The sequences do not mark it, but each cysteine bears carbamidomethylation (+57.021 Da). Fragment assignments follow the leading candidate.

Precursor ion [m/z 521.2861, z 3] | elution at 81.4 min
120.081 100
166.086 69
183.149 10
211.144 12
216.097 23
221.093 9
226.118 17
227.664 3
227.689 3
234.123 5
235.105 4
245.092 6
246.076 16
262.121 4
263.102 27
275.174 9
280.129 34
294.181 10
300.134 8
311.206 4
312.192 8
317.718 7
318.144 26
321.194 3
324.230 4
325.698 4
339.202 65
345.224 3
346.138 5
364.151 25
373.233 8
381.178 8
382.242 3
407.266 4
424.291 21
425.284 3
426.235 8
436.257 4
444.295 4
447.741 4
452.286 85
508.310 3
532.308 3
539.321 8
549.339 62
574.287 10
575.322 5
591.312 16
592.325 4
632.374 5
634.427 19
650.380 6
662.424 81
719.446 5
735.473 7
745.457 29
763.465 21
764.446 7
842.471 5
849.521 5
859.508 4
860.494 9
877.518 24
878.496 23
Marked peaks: {"120.081": "immonium F", "294.181": "y2", "325.698": "y5++", "373.233": "y6-H2O++", "382.242": "y6++", "632.374": "y5-H2O", "650.380": "y5", "745.457": "y6-H2O", "763.465": "y6", "860.494": "y7-H2O", "878.496": "y7"}
Candidates, best first:
- MPRIDADLKLDFK, probability 85%
Precursor mass error: +2.0 ppm
Matched intensity: 21%
Cleavages seen: 4 of 12
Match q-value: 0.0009
Protein's organism: Homo sapiens
Observed mass: 1560.836 Da
Stretches of unproven order: M1-A6, K9-D11, F12-K13

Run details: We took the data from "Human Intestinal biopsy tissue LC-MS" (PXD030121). The sample was taken from Homo sapiens. Biopsy ground in liquid nitrogen, TCA/acetone precipitation, urea solubilisation, reduction/alkylation, trypsin digestion; EASY-nLC 1200 nanoflow LC, Orbitrap Exploris 480, label-free. Sample details: material: colon biopsy tissue; clinical group: severe ulcerative colitis; treatment: none (no infliximab history). Cleaved with trypsin. Instrument = Orbitrap Exploris 480; fragmentation = HCD.